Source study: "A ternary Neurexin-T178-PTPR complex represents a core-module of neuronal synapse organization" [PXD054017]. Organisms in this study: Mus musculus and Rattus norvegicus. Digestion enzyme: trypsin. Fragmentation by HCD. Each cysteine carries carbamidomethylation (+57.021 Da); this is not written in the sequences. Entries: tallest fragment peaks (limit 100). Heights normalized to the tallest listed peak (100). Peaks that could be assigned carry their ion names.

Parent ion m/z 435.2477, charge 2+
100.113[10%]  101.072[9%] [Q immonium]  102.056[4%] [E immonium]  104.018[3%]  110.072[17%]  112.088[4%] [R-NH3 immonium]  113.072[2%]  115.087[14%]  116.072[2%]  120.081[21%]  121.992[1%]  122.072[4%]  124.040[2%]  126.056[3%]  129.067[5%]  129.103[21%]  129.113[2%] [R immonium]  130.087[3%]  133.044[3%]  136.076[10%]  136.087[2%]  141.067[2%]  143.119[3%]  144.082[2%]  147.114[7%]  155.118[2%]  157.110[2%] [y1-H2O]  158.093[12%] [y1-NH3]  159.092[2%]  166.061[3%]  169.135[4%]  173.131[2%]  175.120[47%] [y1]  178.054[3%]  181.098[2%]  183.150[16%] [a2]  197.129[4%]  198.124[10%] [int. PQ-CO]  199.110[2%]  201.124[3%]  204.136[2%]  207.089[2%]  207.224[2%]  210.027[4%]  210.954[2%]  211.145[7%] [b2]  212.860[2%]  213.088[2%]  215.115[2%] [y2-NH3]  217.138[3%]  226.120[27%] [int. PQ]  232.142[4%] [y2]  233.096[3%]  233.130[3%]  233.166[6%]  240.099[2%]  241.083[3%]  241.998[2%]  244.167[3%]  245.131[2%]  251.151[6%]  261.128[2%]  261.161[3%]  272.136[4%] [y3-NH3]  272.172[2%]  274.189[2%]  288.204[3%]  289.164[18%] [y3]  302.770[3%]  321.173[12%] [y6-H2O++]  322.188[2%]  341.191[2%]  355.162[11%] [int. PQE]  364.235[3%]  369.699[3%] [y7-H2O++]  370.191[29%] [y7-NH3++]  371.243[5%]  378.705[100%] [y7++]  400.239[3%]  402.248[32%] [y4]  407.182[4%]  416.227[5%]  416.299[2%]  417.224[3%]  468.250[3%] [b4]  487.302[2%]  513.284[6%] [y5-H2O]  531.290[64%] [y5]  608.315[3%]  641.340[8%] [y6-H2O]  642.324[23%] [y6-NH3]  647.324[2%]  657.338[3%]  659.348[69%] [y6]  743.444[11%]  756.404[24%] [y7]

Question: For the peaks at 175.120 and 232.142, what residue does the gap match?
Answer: It works out to 57.022, which fits glycine (G) (residue mass 57.021).

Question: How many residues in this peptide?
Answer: The peptide is 8 residues long.

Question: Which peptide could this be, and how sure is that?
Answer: LPQELGGR
Match probability: 99%

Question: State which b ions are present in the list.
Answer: b2 and b4.

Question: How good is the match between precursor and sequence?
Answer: theoretical_mz=435.2456; error=+4.8 ppm.

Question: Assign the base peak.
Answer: m/z 378.705 is y7++: the last 7 residues (PQELGGR), charge 2+.